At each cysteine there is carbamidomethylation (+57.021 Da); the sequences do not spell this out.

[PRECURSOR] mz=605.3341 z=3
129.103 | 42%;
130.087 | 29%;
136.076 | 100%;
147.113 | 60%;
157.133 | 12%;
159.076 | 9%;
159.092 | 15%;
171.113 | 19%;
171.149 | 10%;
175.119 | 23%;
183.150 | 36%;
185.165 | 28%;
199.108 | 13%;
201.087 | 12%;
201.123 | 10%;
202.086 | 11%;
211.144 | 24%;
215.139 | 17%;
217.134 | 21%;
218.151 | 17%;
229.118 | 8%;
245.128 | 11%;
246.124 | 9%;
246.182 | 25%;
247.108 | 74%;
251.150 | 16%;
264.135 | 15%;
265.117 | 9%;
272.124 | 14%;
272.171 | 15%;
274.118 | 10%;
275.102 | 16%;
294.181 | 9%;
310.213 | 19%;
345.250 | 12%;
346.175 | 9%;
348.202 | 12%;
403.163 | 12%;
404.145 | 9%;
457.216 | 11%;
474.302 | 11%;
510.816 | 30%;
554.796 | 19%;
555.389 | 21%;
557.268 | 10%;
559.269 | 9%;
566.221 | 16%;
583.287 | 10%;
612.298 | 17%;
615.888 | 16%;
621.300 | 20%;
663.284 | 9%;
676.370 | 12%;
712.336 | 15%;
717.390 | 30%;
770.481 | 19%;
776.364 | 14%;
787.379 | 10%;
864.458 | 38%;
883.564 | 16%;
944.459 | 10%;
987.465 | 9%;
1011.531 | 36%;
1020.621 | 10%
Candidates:
- QYEYPIHLSQPIVVK	99%
PTMs: none
Calculated monoisotopic mass: 1812.9774 Da
Precursor mass error: +1.7 ppm
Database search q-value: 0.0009
Source protein: MD-2-related lipid-recognition domain-containing protein (CELE_F42A10.7, Q20312)
Precursor neutral mass: 1812.980 Da
Order not shown by the fragments: Q1-Y4, P5-I6, S9-Q10, P11-I12
What each peak is:
129.103 y1-H2O
130.087 y1-NH3
136.076 Y immonium
147.113 y1
246.182 y2
264.135 a2
274.118 b2-H2O
275.102 b2-NH3
310.213 internal-PIV
345.250 y3
348.202 internal-PIH
403.163 b3-H2O
404.145 b3-NH3
457.216 b7-H2O++
510.816 y9++
555.389 y5
557.268 b9-H2O++
566.221 b4-H2O
615.888 y11++
621.300 b10-H2O++
663.284 b5-H2O
770.481 y7
776.364 b6-H2O
883.564 y8
1020.621 y9

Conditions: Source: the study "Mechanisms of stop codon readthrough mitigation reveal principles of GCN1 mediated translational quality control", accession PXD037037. The study covers Caenorhabditis elegans and Homo sapiens. Digestion of the proteins employed trypsin. The mass spectrometer used was Q Exactive HF, with HCD as the fragmentation method.